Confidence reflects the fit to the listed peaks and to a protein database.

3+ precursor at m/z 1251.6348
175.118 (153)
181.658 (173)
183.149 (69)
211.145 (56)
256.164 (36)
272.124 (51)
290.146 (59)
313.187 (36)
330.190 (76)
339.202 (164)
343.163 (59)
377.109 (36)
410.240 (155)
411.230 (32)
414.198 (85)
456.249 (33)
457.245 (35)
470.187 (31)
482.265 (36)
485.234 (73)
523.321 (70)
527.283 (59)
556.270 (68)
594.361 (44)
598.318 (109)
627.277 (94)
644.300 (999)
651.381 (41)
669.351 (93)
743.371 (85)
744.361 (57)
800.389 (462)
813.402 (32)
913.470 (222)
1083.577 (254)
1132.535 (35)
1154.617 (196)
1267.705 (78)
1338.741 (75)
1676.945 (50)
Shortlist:
  IAAEAAAAGSGDFVEQVSC[Carbamidomethyl]ELPLQAIAGLLGVPQEDR [0.99]
Modified residues: carbamidomethylation on C19 | Calculated monoisotopic mass: 3751.8727 Da | Precursor mass error: +2.6 ppm | Bonds covered: 18 of 36 | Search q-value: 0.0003 | Species: Mycobacterium tuberculosis | Observed mass: 3751.883 Da
Assignments: 175.118 (y1), 183.149 (int(LP-28)), 211.145 (int(LP)), 256.164 (b3), 272.124 (int(AAE)), 290.146 (y2), 313.187 (int(LQA)), 339.202 (int(PLQ)), 343.163 (int(AAEA)), 377.109 (int(SC[Carbamidomethyl]E)), 410.240 (int(PLQA)), 456.249 (b5), 457.245 (y8^2+), 470.187 (int(PQED)), 523.321 (int(PLQAI)), 527.283 (b6), 594.361 (int(PLQAIA)), 598.318 (b7), 627.277 (y5-17), 644.300 (y5), 669.351 (b8), 743.371 (y6), 800.389 (y7), 813.402 (b10), 913.470 (y8), 1083.577 (y10), 1132.535 (b13), 1154.617 (y11), 1267.705 (y12), 1338.741 (y13), 1676.945 (y16)

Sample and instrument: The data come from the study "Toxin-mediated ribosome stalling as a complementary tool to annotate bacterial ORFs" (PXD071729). Biological source: Mycobacterium tuberculosis H37Rv. Protein digestion was performed with trypsin. Measurements were performed with Orbitrap Eclipse as the instrument.